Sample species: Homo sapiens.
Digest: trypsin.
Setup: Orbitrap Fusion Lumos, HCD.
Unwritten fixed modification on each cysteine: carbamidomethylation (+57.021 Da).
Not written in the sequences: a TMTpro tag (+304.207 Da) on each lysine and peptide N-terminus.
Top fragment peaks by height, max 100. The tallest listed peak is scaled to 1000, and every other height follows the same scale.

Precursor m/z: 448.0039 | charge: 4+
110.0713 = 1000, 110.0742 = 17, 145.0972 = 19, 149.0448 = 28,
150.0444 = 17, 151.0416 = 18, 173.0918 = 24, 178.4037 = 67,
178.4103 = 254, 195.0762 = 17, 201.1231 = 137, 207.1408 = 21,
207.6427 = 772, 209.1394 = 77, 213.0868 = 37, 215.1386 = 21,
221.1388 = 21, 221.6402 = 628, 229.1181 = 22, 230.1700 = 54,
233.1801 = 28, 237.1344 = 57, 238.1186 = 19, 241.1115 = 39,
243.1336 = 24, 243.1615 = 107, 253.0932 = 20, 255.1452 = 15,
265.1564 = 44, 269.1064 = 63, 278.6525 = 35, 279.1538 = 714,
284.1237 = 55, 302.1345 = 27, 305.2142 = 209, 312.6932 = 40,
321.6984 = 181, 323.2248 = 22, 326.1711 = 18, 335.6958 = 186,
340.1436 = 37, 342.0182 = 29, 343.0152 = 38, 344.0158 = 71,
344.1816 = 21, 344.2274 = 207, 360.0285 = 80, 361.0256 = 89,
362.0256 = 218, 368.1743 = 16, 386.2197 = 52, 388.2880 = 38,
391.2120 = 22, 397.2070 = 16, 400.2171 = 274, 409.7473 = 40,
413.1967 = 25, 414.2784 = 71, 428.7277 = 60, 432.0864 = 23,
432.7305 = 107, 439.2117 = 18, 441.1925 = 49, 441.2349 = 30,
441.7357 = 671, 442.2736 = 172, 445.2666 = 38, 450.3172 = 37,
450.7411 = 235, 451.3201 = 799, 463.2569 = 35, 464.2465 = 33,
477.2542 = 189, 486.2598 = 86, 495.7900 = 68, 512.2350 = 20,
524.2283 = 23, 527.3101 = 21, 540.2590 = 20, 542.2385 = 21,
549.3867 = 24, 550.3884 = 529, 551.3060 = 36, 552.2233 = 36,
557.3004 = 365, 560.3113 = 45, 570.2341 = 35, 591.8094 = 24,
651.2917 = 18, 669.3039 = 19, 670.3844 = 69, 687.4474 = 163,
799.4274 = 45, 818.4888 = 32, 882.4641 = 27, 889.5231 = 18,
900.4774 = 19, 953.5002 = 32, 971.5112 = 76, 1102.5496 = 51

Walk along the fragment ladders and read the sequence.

The uncharged mass of the precursor at m/z 448.0039 (4+) is 1787.986 Da.

The y ions, taken from the C-terminus, build up from water plus a proton (19.018):
y1 451.3201: +432.3023 = K(+304.21)
y2 550.3884: +99.0683 = V
y3 687.4474: +137.0590 = H
y4 818.4888: +131.0414 = M
y5 889.5231: +71.0343 = A
MH+ - last y ion: 899.47 = residues not identified by this step

With a proton (1.007) as the starting point, the b ladder from the N-terminus reads:
b1 442.2736: +441.2663 = H with the terminal +304.21
b2 557.3004: +115.0268 = D
b3 670.3844: +113.0840 = L/I
b4 799.4274: +129.0430 = E
b5 900.4774: +101.0500 = T
b6 971.5112: +71.0338 = A
b7 1102.5496: +131.0384 = M
Step from the final b ion to the whole peptide (MH+ - H2O): 668.43 = residues not identified by this step

Peptide: HDLETAMHVK | calculated mass: 1787.985 Da. The ladders do not distinguish L from I.

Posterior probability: 99%
Identified fragments:
- y1+, 451.3201
- y2+, 550.3884
- y3+, 687.4474
- y3++, 344.2274
- y4+, 818.4888
- y4++, 409.7473
- y5+, 889.5231
- y5++, 445.2666
- y6++, 495.7900
- y7++, 560.3113
- b1+, 442.2736
- b1++, 221.6402
- b2+, 557.3004
- b2++, 279.1538
- b3+, 670.3844
- b3++, 335.6958
- b4+, 799.4274
- b4++, 400.2171
- b5+, 900.4774
- b5++, 450.7411
- b6+, 971.5112
- b6++, 486.2598
- b7+, 1102.5496
- y7-H2O++, 551.3060
- b4-H2O++, 391.2120
- b5-H2O+, 882.4641
- b5-H2O++, 441.7357
- b6-H2O+, 953.5002
- b6-H2O++, 477.2542
- a1+, 414.2784
- internal-TA-CO, 145.0972
- internal-TA, 173.0918
- internal-DL-CO, 201.1231
- internal-HV-CO, 209.1394
- internal-LE-CO, 215.1386
- internal-DL, 229.1181
- internal-HV, 237.1344
- internal-MH-CO, 241.1115
- internal-LE, 243.1336
- internal-MH, 269.1064
- internal-ETA-H2O, 284.1237
- internal-ETA, 302.1345
- internal-LET-H2O, 326.1711
- internal-AMH, 340.1436
- internal-LET, 344.1816
- internal-MHV, 368.1743
- internal-AMHV, 439.2117
- internal-TAMH, 441.1925
- Imm-H, 110.0713
- whole tag, 305.2142